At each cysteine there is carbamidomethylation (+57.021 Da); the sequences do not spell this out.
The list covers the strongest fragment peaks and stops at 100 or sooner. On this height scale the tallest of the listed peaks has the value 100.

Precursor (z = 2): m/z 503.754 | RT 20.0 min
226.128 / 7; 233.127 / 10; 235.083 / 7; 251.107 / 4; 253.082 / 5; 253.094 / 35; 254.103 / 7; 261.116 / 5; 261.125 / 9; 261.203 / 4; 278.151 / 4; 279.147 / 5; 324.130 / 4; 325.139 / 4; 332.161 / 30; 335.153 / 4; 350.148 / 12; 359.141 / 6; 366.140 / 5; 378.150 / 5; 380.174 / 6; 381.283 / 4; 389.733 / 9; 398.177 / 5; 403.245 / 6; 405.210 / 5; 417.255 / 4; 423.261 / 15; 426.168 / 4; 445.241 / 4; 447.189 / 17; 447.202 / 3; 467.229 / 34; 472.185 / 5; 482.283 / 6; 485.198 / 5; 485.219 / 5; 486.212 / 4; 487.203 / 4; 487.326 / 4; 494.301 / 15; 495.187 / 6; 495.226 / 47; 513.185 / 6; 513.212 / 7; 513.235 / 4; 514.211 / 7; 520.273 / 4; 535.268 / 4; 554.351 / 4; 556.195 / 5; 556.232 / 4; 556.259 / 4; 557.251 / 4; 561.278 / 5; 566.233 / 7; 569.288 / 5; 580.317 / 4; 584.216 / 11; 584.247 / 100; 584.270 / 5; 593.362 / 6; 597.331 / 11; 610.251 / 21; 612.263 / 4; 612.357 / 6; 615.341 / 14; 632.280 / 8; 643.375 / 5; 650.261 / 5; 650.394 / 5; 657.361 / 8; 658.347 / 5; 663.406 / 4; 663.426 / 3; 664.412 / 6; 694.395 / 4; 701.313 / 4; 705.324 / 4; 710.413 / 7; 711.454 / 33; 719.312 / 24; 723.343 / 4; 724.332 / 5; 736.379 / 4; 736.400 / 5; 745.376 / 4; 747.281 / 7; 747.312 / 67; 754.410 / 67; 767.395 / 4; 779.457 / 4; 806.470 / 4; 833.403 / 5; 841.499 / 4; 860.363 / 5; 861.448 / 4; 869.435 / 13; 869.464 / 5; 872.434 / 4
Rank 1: HDPYAYIK
How sure: high
Other possibilities: -
Chemical formula: C48H67N11O13 | Monoisotopic mass: 1005.4920 Da | Matched intensity: 48% | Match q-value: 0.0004
Explained peaks: y3 = 423.26 | y4 = 494.30 | y5 = 657.36 | y6 = 754.41 | y7 = 869.44 | b2 = 253.09 | b3 = 350.15 | b4 = 513.21 | b5 = 584.25 | b6 = 747.31 | b2-H2O = 235.08 | b5-H2O = 566.23 | a4 = 485.22 | a6 = 719.31 | internal PYA = 332.16 | internal DPYA = 447.19 | internal PYAY = 495.23

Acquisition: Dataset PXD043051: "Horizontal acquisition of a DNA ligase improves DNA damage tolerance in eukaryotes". The analysed material came from Adineta vaga. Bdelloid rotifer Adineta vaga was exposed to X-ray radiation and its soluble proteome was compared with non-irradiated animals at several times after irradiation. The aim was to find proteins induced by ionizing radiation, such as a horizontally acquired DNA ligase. Digestion enzyme: trypsin. The measurements were made on timsTOF Pro.